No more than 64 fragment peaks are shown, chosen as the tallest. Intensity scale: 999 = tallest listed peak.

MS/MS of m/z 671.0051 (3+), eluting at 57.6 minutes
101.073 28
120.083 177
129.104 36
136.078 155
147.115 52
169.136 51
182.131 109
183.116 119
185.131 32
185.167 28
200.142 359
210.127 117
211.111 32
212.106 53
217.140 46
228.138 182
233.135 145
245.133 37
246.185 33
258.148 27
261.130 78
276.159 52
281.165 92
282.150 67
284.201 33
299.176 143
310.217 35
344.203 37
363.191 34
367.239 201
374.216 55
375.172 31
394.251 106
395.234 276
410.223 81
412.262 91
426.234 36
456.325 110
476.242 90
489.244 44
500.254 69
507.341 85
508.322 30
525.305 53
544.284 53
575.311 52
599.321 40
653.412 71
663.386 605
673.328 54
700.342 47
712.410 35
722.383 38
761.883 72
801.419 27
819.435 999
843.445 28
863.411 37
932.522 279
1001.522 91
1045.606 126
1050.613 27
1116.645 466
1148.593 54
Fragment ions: 120.083 (Imm-F); 136.078 (Imm-Y); 233.135 (a_2+); 1001.522 (y_9+); 261.130 (b_2+); 761.883 (y_13++); 500.254 (y_4+); 374.216 (b_3+); 1148.593 (y_10+); 147.115 (y_1+); 700.342 (b_6+); 489.244 (b_4+); 599.321 (y_5+); 863.411 (b_7+); 129.104 (y_1-H2O+); 310.217 (b_3-CH4SO+); 712.410 (y_6+); 363.191 (y_3+); 843.445 (y_7+)
Candidate sequences: {"M[+15.9949]LLDPNYFGTMLVHTDK": "99%"}
Modified residues: oxidation on M1
Elemental formula: C90H139N21O27S2
Explained intensity: 18%
Backbone bonds with an ion: 12 of 16
From protein: Phosphate acetyltransferase (pta, A0A1D2L2U4)
Location: 101-117
Taxon: Brochothrix thermosphacta
Order not shown by the fragments: M1-L2, P5-N6, G9-T10, T15-D16

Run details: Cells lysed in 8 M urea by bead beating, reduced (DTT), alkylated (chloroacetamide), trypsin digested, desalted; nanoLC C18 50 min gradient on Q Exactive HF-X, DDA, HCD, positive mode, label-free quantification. Experimental condition: material: bacterial cells; medium: meat simulation medium; time: exponential growth phase. Proteolysis: trypsin. The measurements used Q Exactive HF-X as the mass spectrometer and HCD for fragmentation.